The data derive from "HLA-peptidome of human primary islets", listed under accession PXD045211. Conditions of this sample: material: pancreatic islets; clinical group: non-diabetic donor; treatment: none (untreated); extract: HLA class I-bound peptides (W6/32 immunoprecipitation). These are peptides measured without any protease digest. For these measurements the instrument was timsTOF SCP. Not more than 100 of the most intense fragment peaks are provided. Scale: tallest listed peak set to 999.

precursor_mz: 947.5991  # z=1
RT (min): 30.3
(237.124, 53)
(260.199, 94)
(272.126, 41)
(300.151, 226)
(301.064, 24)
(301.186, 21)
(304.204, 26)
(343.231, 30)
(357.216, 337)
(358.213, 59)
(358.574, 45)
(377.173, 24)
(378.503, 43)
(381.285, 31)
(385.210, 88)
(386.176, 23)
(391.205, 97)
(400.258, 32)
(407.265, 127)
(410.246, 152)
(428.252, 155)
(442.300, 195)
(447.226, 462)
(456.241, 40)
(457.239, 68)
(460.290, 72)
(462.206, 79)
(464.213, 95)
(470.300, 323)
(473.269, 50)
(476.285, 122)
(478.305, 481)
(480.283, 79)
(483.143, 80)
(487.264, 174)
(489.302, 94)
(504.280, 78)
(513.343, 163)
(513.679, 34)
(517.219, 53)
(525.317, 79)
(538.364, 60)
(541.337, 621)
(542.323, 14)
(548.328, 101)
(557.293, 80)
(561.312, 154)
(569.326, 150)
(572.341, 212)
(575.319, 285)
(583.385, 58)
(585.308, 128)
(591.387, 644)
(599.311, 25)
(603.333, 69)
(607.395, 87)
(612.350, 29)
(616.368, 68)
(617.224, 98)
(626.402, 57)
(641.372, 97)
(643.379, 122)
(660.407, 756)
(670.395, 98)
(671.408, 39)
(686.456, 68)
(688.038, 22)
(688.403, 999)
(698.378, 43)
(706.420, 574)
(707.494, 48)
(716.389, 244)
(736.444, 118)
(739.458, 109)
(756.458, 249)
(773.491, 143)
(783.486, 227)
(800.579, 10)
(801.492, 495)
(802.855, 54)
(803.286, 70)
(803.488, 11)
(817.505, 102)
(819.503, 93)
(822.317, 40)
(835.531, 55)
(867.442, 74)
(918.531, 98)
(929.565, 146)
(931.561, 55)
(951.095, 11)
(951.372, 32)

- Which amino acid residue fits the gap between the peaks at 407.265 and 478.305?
  The interval measures 71.040 and matches alanine (A), residue mass 71.037.

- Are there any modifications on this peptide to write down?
  No modifications to list.

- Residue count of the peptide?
  Residues: 8.

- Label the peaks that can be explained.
  m/z 260.199: y2
m/z 407.265: y3
m/z 478.305: y4
m/z 591.387: y5
m/z 706.420: y6
m/z 357.216: b3
m/z 470.300: b4
m/z 541.337: b5
m/z 688.403: b6
m/z 801.492: b7
m/z 460.290: y4-H2O
m/z 670.395: b6-H2O
m/z 783.486: b7-H2O
m/z 442.300: a4
m/z 513.343: a5
m/z 660.407: a6
m/z 773.491: a7
m/z 428.252: int(KDLA)
m/z 447.226: int(DLAF)
m/z 358.213: b3 isotope
m/z 671.408: b6-H2O isotope

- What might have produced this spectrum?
  LKDLAFLK
Chance of being right: 99%
Other candidates: none close

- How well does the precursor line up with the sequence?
  The m/z should be 947.5924 in theory, so the error is +7.0 ppm.

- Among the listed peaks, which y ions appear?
  y2, y3, y4, y5 and y6.

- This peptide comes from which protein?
  SLC35A4 upstream open reading frame protein (SLC35A4, L0R6Q1), residues 11 to 18.

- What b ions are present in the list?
  b3, b4, b5, b6 and b7.